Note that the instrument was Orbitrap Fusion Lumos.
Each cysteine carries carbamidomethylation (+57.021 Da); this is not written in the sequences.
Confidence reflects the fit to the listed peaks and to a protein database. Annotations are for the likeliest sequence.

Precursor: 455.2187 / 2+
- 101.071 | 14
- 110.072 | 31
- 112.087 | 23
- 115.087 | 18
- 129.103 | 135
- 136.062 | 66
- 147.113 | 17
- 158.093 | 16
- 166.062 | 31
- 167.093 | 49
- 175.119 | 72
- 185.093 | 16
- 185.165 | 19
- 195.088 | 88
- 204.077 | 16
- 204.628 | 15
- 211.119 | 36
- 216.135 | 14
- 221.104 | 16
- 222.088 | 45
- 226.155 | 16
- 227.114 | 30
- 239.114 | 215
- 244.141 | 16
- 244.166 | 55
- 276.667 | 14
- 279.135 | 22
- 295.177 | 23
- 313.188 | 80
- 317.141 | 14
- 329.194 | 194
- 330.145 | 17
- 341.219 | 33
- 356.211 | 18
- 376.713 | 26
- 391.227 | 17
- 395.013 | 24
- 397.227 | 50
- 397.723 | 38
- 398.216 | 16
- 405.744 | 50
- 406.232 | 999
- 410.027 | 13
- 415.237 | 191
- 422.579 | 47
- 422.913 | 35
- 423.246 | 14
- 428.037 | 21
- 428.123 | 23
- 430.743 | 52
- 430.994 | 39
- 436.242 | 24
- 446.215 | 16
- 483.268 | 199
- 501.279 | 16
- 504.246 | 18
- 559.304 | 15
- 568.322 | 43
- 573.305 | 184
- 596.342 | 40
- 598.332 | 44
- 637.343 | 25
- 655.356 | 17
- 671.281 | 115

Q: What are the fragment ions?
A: prec-H3PO4²⁺ 406.232; b5-H3PO4 483.268; y3 329.194; y1 175.119; b4-NH3 397.227; y6-H3PO4 568.322; b2-NH3 227.114; b7-H3PO4 637.343; imm. R-NH3 112.087; y1-NH3 158.093; b2 244.141; prec-H2O²⁺ 446.215; y4-H3PO4 398.216

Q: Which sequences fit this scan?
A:
1. SRGLS[Phospho]PGR (prob. 99%)

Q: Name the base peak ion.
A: You are looking at prec-H3PO4²⁺ at m/z 406.232, which corresponds to the whole peptide after loss of phosphoric acid.

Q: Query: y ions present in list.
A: y1 and y3.

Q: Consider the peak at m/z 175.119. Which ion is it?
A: The peak at m/z 175.119 is assigned to y1, which represents the last residue (R), charge 1+.